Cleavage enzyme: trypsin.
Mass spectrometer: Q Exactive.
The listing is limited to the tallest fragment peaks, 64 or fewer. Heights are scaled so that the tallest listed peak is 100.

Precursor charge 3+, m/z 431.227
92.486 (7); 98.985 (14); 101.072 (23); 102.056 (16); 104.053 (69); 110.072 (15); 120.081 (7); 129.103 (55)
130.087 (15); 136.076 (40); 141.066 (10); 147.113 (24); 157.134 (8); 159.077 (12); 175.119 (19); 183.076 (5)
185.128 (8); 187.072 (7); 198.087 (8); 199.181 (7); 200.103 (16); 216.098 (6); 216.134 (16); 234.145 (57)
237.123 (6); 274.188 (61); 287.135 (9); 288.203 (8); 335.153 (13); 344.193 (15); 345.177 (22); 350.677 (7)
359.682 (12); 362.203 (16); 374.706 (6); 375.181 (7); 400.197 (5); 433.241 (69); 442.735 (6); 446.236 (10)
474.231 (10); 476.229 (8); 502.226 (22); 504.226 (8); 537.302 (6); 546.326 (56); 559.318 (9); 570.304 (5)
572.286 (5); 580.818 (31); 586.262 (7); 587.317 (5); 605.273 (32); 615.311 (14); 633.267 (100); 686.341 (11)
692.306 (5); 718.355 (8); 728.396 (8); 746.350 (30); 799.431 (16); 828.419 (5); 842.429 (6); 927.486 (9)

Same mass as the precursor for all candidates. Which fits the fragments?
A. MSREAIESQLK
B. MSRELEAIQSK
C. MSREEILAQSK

C, namely MSREEILAQSK. Matching b and y ions: 5 for A, 9 for B and 11 for C.

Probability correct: 0.99
What each peak is: y1 147.113; y2 234.145; y3 362.203; y4 433.241; y5 546.326; y9(2+) 537.302; y10(2+) 580.818; b3 375.181; b4 504.226; b5 633.267; b6 746.350; y1-18 129.103; y1-17 130.087; y2-18 216.134; y3-18 344.193; y3-17 345.177; a4 476.229; a5 605.273; a6 718.355; internal-LA-28 157.134; internal-LA 185.128; internal-QS-18 198.087; internal-AQ 200.103; internal-QS 216.098; internal-AQS 287.135; internal-SREE 502.226; imm(Q) 101.072; imm(E) 102.056; imm(M) 104.053